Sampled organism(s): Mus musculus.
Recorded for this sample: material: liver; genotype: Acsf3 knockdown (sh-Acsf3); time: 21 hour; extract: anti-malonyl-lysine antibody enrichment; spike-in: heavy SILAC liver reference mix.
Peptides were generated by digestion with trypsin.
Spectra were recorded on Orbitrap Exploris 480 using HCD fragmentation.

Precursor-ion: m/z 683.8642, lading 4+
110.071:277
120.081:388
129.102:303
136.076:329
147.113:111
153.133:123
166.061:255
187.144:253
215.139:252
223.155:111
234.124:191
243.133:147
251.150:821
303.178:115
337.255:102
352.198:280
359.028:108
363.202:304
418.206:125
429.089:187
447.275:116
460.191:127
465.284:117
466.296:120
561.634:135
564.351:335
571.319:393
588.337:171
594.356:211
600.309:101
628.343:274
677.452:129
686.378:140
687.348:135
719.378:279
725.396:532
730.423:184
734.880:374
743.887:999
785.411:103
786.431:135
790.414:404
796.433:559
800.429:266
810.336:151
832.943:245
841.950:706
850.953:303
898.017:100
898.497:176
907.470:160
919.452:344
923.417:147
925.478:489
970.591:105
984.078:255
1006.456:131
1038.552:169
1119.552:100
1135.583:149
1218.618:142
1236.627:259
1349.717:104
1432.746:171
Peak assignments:
y1: 147.113
y5: 588.337
y6: 719.378
y7: 790.414
y8: 919.452
b2: 251.150
b3: 352.198
b4: 465.284
b5: 564.351
b12^2: 686.378
b13^2: 743.887
b14^2: 800.429
b15^2: 850.953
y1-H2O: 129.102
b4-H2O: 447.275
b13-H2O^2: 734.880
b15-H2O^2: 841.950
b16-H2O^2: 898.497
a2: 223.155
internal-TI-CO: 187.144
internal-TI: 215.139
internal-LE: 243.133
H immonium: 110.071
Matches:
* IHTIVISVQHNEDITLEAMQEALK (confidence 0.99)
PTMs: none | Elemental formula: C119H198N32O39S | Calculated mass: 2731.4215 Da | Precursor error: +2.3 ppm | Bond coverage: 13 of 23 | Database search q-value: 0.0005 | Taxon: Mus musculus